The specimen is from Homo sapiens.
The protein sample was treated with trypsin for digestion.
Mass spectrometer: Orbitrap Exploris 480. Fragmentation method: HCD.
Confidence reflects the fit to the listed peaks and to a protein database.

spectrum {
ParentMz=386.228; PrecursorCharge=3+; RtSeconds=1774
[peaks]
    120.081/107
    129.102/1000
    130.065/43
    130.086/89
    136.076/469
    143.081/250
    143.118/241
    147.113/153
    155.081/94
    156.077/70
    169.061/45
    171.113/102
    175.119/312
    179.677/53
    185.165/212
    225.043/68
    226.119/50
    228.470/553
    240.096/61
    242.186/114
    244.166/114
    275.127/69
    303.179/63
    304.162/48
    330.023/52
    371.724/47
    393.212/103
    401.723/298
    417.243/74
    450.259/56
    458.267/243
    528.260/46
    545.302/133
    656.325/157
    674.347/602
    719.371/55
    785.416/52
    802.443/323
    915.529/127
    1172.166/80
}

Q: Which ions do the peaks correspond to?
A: 143.081 is b2; 175.119 is y1; 304.162 is y2; 393.212 is y6-NH3++; 401.723 is y6++; 417.243 is y3; 458.267 is y7++; 545.302 is y4; 674.347 is y5; 785.416 is y6-NH3; 802.443 is y6; 915.529 is y7

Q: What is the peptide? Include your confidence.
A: AAVLKEQLER
Match probability: 99%

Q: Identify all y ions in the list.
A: y1, y2, y3, y4, y5, y6 and y7.

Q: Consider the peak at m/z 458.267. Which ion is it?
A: At m/z 458.267 the ion is y7++, which denotes the last 7 residues (LKEQLER), charge 2+.